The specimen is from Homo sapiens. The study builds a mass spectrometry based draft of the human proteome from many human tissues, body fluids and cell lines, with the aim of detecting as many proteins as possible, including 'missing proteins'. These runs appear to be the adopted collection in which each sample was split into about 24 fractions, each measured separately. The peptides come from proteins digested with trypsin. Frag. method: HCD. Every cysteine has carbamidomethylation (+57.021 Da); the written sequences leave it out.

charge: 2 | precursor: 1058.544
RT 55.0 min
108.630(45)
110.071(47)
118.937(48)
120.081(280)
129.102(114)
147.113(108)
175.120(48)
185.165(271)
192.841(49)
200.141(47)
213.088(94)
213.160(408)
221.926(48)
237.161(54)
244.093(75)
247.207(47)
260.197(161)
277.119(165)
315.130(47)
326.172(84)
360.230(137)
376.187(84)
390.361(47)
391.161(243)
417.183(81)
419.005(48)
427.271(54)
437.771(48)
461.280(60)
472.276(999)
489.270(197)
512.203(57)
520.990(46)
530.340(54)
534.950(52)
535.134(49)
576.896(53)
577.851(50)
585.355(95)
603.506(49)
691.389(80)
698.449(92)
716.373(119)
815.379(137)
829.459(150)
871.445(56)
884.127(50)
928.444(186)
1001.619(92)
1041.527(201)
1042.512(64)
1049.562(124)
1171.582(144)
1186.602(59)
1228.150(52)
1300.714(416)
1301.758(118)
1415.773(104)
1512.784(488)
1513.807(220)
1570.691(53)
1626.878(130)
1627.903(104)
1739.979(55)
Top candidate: IVFEN(+0.98)PDPSDGFVLIPDLK (90%); or IVFENPDPSDGFVLIPDLK as its M+1 isotope (10%)
Modified residues: deamidation on N5 | Chemical formula: C99H150N20O31 | Residues whose order the peaks leave open: I1-V2, P6-D7, P8-V13, P16-D17
Peak annotations under the best match: 120.081 -> imm. F | 129.102 -> y1-18 | 147.113 -> y1 | 185.165 -> a2 | 213.088 -> int(N(+0.98)P) | 213.160 -> b2 | 260.197 -> y2 | 277.119 -> int(FE) | 326.172 -> int(IPD) | 360.230 -> b3 | 376.187 -> int(VFE) | 472.276 -> y4 | 489.270 -> b4 | 585.355 -> y5 | 698.449 -> y6 | 1300.714 -> y12 | 1512.784 -> y14